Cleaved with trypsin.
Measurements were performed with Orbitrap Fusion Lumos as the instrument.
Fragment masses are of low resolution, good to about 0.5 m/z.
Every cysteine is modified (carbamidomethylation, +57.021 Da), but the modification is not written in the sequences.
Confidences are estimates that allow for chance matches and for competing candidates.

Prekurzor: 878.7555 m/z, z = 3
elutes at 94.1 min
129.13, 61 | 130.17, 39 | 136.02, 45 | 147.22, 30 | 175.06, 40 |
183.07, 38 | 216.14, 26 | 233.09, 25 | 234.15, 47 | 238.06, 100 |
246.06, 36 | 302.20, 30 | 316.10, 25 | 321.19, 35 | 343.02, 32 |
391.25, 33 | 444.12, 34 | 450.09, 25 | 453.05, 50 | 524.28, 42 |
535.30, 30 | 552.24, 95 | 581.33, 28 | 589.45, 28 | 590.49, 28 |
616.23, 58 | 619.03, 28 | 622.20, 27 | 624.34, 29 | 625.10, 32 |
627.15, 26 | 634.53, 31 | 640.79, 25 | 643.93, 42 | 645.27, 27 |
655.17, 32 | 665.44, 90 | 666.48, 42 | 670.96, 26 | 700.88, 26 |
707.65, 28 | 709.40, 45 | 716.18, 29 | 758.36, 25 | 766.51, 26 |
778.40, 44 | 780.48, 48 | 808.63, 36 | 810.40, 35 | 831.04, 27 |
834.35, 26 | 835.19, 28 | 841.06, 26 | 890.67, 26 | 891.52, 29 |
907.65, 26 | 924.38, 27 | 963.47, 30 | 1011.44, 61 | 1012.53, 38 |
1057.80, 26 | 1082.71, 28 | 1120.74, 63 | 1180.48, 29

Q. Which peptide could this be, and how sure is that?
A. VESHVIILNDPAS[+79.9663]PASNTSEATSSK
Estimated confidence: confident, 98%
Lower-ranked matches: n/a

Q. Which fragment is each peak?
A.
129.13,y1-H2O
147.22,y1
216.14,y2-H2O
234.15,y2
316.10,b3
321.19,y3
552.24,b5
581.33,y12-H2O 2+
590.49,y12 2+
622.20,y6
645.27,b12 2+
665.44,b6
666.48,b6 M+1
709.40,y7 or y14 2+
766.51,y16-H3PO4 2+
778.40,b7
810.40,y8
891.52,b8
924.38,y9
963.47,b18 2+
1011.44,y10
1012.53,y10 M+1
1120.74,b10

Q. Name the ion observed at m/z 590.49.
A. The peak at m/z 590.49 belongs to y12 2+, i.e. the last 12 residues (PASNTSEATSSK), charge 2+.

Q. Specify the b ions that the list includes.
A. b3, b5, b6, b7, b8, b10, b12 and b18.